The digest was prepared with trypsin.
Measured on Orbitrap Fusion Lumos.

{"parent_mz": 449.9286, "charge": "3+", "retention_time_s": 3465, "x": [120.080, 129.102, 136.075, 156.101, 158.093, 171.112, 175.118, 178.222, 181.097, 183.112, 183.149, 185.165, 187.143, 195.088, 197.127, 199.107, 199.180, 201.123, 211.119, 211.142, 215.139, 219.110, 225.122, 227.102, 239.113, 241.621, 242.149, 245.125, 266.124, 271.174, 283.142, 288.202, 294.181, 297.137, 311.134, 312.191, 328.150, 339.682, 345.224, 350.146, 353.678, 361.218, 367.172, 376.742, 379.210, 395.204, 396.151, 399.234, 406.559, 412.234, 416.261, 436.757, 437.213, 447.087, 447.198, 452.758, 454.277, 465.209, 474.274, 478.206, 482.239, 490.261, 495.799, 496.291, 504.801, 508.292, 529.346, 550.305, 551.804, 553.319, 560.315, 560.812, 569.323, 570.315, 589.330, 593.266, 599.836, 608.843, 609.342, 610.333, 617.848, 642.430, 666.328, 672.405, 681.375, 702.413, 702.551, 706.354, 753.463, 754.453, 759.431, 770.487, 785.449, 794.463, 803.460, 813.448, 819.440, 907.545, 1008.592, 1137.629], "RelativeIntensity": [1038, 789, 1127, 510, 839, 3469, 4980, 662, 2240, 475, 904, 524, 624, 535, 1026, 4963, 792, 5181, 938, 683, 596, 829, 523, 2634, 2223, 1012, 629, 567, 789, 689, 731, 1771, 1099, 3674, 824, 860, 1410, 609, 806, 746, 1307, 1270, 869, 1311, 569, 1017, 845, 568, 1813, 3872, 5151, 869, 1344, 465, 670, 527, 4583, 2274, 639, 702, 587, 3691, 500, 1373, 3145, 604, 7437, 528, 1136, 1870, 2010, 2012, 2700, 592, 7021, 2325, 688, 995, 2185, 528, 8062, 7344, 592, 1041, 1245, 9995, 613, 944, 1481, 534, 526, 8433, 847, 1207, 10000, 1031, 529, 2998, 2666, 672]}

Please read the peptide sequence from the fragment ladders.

Precursor m/z 449.9286 at 3+ works out to 1346.764 Da neutral mass.

y ladder, starting at 19.018 for water plus a proton, read from the C-terminus:
y1 175.118: +156.100 = R
y2 288.202: +113.084 = L/I
y3 416.261: +128.059 = Q
y4 529.346: +113.085 = L/I
y5 642.430: +113.084 = L/I
y6 770.487: +128.057 = Q
y7 907.545: +137.058 = H
y8 1008.592: +101.047 = T
y9 1137.629: +129.037 = E
MH+ exceeds the last y ion by 210.14, corresponding to a mass that would fit L/I + P

The b series goes from the N-terminus, and its starting value is a proton (1.007):
b2 211.142: +210.135 = a mass that would fit L/I + P
b 706.354: +495.212 = a gap of unknown composition
b 819.440: +113.086 = L/I

The steps fix <gap 210.135>ETHQLLQLR, where a mass stands for residues that they leave open. L is written for L/I.

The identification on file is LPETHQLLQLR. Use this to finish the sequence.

- LP: calculated 210.137, observed 210.135
The peptide's calculated mass is 1346.767 Da.

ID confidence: 0.99
Peak labels: y1 = 175.118 | y2 = 288.202 | y3 = 416.261 | y4 = 529.346 | y5 = 642.430 | y6 = 770.487 | y7 = 907.545 | y7 2+ = 454.277 | y8 = 1008.592 | y8 2+ = 504.801 | y9 = 1137.629 | y9 2+ = 569.323 | y10 2+ = 617.848 | y10 3+ = 412.234 | b2 = 211.142 | b6 = 706.354 | b6 2+ = 353.678 | b7 = 819.440 | y1-NH3 = 158.093 | y2-NH3 = 271.174 | y3-NH3 = 399.234 | y6-NH3 = 753.463 | y8-H2O 2+ = 495.799 | y8-NH3 2+ = 496.291 | y9-H2O 2+ = 560.315 | y9-NH3 2+ = 560.812 | y10-H2O 2+ = 608.843 | a2 = 183.149 | a3 = 312.191 | int(PE-CO) = 199.107 | int(TH-CO) = 211.119 | int(PE) = 227.102 | int(TH) = 239.113 | int(QL) = 242.149 | int(HQ) = 266.124 | int(PET) = 328.150 | int(THQ) = 367.172 | int(HQL) = 379.210 | int(PETH) = 465.209 | int(PETHQ) = 593.266